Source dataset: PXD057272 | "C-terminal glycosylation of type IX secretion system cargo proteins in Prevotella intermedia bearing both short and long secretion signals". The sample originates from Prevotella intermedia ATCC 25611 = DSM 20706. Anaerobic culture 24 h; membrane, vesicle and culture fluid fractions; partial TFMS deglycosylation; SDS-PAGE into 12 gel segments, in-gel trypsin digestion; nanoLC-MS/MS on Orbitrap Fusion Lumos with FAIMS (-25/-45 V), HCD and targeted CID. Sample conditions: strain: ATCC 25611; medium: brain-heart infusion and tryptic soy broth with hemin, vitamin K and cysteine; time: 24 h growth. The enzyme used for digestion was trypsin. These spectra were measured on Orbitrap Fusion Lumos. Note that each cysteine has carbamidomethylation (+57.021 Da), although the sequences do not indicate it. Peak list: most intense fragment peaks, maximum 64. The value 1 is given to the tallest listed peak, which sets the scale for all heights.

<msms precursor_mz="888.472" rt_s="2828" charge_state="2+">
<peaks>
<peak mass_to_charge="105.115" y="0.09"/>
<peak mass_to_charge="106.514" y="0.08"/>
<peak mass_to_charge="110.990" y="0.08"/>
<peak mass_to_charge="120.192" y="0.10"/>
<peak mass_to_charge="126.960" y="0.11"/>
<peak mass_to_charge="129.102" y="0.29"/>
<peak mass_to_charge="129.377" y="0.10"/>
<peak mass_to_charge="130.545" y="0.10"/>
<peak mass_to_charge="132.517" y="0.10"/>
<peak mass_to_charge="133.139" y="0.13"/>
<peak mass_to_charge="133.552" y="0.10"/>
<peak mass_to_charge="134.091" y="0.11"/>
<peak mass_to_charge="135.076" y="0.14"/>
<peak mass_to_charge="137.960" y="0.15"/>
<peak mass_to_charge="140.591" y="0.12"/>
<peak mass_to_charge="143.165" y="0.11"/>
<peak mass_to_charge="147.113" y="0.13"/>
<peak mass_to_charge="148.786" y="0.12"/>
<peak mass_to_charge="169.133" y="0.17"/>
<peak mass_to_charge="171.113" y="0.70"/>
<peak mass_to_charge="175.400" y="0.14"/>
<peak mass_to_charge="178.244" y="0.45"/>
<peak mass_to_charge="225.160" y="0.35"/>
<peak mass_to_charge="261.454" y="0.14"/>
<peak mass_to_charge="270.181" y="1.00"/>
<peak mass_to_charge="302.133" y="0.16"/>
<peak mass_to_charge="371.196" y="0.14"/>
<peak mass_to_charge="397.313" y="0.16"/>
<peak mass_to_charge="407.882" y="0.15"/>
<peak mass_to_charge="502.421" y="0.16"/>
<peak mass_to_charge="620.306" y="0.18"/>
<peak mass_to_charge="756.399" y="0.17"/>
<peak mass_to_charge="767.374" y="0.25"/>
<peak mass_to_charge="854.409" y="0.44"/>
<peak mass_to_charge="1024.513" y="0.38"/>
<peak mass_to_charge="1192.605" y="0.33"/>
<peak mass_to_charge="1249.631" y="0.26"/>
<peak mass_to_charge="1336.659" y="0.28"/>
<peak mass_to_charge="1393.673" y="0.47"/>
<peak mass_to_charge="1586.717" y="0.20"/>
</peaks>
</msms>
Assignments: [(129.102, "y1-H2O"), (147.113, "y1"), (171.113, "b2"), (270.181, "b3"), (620.306, "y6"), (767.374, "y7"), (854.409, "y8"), (1024.513, "y10"), (1192.605, "y12"), (1249.631, "y13"), (1336.659, "y14"), (1393.673, "y15")]
Shortlist: {"VAVIGSGPAGLSFAGDMVK": "99%"}
Cleavages seen: 11 of 18
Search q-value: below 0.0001
Stretches of unproven order: V1-A2, P8-A9, G10-L11, A14-V18